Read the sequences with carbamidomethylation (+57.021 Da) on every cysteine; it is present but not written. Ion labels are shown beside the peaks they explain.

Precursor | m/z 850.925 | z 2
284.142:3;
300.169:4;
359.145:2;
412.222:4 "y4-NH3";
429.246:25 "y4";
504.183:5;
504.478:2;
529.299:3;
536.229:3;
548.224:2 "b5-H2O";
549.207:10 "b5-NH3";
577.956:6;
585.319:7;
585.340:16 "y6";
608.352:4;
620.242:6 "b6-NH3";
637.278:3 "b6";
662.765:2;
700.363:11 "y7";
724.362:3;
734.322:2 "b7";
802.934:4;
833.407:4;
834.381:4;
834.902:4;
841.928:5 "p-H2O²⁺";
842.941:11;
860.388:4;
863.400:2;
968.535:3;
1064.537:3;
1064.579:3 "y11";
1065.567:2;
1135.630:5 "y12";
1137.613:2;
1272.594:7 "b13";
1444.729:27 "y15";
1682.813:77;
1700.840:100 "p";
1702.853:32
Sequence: QQHGDAPGPLDGVPANK (0.90)
Modified residues: none
Monoisotopic mass: 1699.8278 Da
Cleavages seen: 7 of 16
Source protein: PepSY domain-containing protein (BruAb2_0226, Q579L7)
Residues: 61-77
Taxon: Brucella abortus
Residues the ladder does not order: H3-D5, G8-L10, G12-V13, P14-K17

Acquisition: Organism: Brucella abortus. Experimental condition: material: cell lysate; extract: Strep-tag affinity pull-down of MpcA (MagStrep XT beads). Enzymatic digestion was performed using trypsin. The instrument was timsTOF Pro.